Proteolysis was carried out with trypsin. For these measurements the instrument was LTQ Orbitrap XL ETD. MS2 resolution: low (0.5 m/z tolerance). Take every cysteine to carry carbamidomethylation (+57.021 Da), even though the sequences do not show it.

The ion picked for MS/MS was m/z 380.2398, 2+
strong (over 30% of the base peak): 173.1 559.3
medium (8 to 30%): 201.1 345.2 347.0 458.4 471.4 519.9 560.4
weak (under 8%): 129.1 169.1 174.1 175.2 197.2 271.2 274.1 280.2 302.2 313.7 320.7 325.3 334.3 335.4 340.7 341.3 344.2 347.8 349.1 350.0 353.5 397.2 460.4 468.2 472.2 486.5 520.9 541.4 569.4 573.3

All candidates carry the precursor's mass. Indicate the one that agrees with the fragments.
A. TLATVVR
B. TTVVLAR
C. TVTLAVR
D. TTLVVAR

The answer is C, TVTLAVR. Matched ions (b and y): 3 for A, 3 for B, 9 for C and 2 for D.

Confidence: very strong
Annotation:
559.3,y5+
173.1,a2+
201.1,b2+
345.2,y3+
560.4,y5+ iso1
458.4,y4+
320.7,y6-H2O++
302.2,b3+
397.2,b4-H2O+